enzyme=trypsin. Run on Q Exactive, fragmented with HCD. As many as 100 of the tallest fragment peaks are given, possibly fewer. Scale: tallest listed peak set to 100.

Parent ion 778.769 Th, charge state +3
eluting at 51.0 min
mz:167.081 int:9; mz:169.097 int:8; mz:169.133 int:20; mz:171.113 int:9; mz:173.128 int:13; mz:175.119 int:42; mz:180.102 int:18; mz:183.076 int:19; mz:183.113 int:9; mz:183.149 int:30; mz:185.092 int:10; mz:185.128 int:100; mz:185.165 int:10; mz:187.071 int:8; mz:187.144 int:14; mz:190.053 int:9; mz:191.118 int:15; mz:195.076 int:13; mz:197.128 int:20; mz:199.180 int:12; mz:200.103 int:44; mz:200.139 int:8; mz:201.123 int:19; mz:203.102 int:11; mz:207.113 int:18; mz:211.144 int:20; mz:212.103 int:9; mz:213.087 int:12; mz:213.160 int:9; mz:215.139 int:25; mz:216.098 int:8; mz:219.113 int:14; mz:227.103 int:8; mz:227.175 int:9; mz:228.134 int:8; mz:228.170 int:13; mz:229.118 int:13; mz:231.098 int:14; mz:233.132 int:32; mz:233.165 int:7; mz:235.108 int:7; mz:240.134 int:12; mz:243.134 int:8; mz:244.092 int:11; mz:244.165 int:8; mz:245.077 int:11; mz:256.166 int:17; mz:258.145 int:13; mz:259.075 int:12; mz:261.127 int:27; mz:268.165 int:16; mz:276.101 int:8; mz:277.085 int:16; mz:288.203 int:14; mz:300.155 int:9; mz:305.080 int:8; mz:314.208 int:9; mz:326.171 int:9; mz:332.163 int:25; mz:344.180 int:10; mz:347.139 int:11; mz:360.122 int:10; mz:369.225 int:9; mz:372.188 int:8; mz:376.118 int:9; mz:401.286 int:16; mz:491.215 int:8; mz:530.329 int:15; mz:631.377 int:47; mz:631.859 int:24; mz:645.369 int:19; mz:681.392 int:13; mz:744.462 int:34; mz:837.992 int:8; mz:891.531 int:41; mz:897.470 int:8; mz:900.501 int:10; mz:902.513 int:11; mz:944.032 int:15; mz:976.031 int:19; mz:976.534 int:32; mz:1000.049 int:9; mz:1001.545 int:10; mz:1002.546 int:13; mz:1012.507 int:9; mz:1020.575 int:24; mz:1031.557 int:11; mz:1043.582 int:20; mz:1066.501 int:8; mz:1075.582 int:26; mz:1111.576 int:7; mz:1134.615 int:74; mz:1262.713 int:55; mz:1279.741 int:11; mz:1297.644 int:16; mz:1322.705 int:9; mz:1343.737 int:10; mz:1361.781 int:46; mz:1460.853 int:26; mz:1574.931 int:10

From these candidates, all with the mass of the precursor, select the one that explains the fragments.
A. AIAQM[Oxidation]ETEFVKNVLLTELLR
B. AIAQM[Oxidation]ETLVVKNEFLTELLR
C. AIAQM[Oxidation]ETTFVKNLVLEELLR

Option B.

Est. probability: 99%
Peaks accounted for: 175.119 is y1, 185.128 is b2, 185.165 is internal-LV-CO, 187.144 is internal-TL-CO, 197.128 is internal-TL-H2O, 199.180 is internal-LL-CO, 200.103 is internal-AQ, 203.102 is internal-ET-CO, 213.087 is internal-ET-H2O, 213.160 is internal-LV, 215.139 is internal-TL, 216.098 is internal-NE-CO, 227.175 is internal-LL, 228.170 is a3, 231.098 is internal-ET, 243.134 is internal-EL, 244.092 is internal-NE, 256.166 is b3, 259.075 is internal-M[Oxidation]E-H2O, 276.101 is internal-QM[Oxidation], 277.085 is internal-M[Oxidation]E, 288.203 is y2, 314.208 is internal-TLV, 326.171 is internal-ETL-H2O, 344.180 is internal-ETL, 347.139 is internal-AQM[Oxidation], 372.188 is internal-KNE, 401.286 is y3, 491.215 is internal-M[Oxidation]ETL, 530.329 is y4, 631.377 is y5, 631.859 is y10^2, 681.392 is y11^2, 744.462 is y6, 837.992 is y14^2, 891.531 is y7, 902.513 is y15^2, 944.032 is y16-CH4SO^2, 976.031 is y16^2, 976.534 is y16^2+i, 1020.575 is y8, 1031.557 is y17-NH3^2, 1043.582 is y18-CH4SO^2, 1075.582 is y18^2, 1134.615 is y9, 1262.713 is y10, 1361.781 is y11, 1460.853 is y12